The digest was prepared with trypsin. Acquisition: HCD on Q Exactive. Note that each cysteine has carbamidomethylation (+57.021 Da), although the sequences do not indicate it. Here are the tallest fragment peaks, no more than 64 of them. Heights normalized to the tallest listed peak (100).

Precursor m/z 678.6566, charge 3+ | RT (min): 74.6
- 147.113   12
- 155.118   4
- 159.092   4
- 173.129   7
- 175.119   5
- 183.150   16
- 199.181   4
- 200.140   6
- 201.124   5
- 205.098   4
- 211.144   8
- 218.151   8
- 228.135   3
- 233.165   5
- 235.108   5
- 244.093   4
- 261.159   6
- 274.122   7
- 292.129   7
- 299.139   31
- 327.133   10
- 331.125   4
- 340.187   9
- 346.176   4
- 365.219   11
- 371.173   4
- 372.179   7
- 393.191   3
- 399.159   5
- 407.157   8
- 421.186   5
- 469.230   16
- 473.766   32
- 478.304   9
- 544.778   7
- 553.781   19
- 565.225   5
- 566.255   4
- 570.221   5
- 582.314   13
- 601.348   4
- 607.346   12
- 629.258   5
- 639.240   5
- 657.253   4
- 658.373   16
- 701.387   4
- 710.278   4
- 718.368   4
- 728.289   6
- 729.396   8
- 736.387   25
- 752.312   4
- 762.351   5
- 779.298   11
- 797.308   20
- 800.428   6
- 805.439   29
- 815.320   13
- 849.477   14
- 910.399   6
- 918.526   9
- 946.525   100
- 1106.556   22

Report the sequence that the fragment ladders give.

The precursor's neutral mass is 2032.948 Da, given m/z 678.6566 and charge 3+.

The y ladder begins at 19.018 (water plus a proton) and is read from the C-terminus:
y1 147.113: +128.095 = K
y2 218.151: +71.038 = A
y3 365.219: +147.068 = F
y4 478.304: +113.085 = L/I
y5 607.346: +129.042 = E
y6 736.387: +129.041 = E
y7 849.477: +113.090 = L/I
y8 946.525: +97.048 = P
y9 1106.556: +160.031 = C(+57.02)
Mass difference, last y ion to MH+: 927.40 = a gap (residues unknown)

Start at 1.007 (a proton) and follow the b series from the N-terminus:
b2 327.133: +326.126 = a gap consistent with Y + Y
b(n) 570.221: +243.088 = a gap that fits D + Q, or E + N, or G + W (order open)
b(n) 657.253: +87.032 = S
b(n) 728.289: +71.036 = A
b(n) 815.320: +87.031 = S

From b 815.320, y 1106.556 and the neutral mass: 113.09 = L/I

Sequence with mass gaps: (326.126 Da)(243.088 Da)SASLCPLEELFAK. Each L may be isoleucine.

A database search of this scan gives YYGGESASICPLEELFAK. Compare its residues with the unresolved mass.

- YY: calculated 326.127, observed 326.126
- GGE: calculated 243.086, observed 243.088
Calculated mass 2032.945 Da; observed 2032.948 Da.

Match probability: 99%
Peak labels: 147.113 is y1 | 183.150 is int PL-28 | 200.140 is y2-18 | 201.124 is y2-17 | 211.144 is int PL | 218.151 is y2 | 233.165 is int LF-28 | 244.093 is int GGE | 261.159 is int LF | 274.122 is int IC | 299.139 is a2 | 327.133 is b2 | 331.125 is int GGES | 340.187 is int PLE | 365.219 is y3 | 371.173 is int ICP | 372.179 is int LEE | 407.157 is int YGGE | 469.230 is int PLEE | 473.766 is y8^2 | 478.304 is y4 | 544.778 is y9-18^2 | 553.781 is y9^2 | 570.221 is b5 | 582.314 is int PLEEL | 607.346 is y5 | 629.258 is a6 | 639.240 is b6-18 | 657.253 is b6 | 710.278 is b7-18 | 728.289 is b7 | 736.387 is y6 | 797.308 is b8-18 | 815.320 is b8 | 849.477 is y7 | 910.399 is b9-18 | 946.525 is y8 | 1106.556 is y9